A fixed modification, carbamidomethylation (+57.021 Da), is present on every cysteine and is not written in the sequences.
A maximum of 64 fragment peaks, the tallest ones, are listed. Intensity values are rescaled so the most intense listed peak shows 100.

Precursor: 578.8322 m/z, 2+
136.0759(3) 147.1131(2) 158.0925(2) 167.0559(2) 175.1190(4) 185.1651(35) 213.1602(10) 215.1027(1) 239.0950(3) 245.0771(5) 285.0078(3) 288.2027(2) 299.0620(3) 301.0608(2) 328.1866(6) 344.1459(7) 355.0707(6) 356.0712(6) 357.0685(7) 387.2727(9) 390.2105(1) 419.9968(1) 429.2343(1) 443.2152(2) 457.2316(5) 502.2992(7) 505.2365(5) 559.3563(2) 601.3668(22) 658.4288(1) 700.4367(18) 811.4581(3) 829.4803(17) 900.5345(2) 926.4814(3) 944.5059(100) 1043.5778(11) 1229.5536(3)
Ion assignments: 944.5059 (y8) | 185.1651 (a2) | 601.3668 (y5) | 700.4367 (y6) | 829.4803 (y7) | 1043.5778 (y9) | 213.1602 (b2) | 387.2727 (y3) | 344.1459 (int. VDE) | 502.2992 (y4) | 328.1866 (b3) | 457.2316 (b4) | 245.0771 (int. DE) | 175.1190 (y1) | 158.0925 (y1-NH3) | 443.2152 (int. VDEV) | 288.2027 (y2) | 215.1027 (int. VD) | 429.2343 (a4)
Match: LVDEVVDVLR (firm)
Modified residues: none; Precursor error: -0.1 ppm; Backbone bonds with an ion: 9 of 9; Source protein: Uncharacterized protein LOC113498483 isoform X1 (LOC113498483, A0A7E5W108); Protein's organism: Trichoplusia ni; Precursor neutral mass: 1155.650 Da; Order not shown by the fragments: none

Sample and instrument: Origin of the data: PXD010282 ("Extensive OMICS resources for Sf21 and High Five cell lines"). The study's record names Spodoptera frugiperda and Trichoplusia ni. Sample details: strain: High Five; material: cells; extract: tryptic peptides, high pH reversed-phase prefractionated; method: MaxQuant Andromeda peak list, HCD FTMS. The sample was digested using trypsin. Charge deconvolution was applied to those fragments whose charge was readable.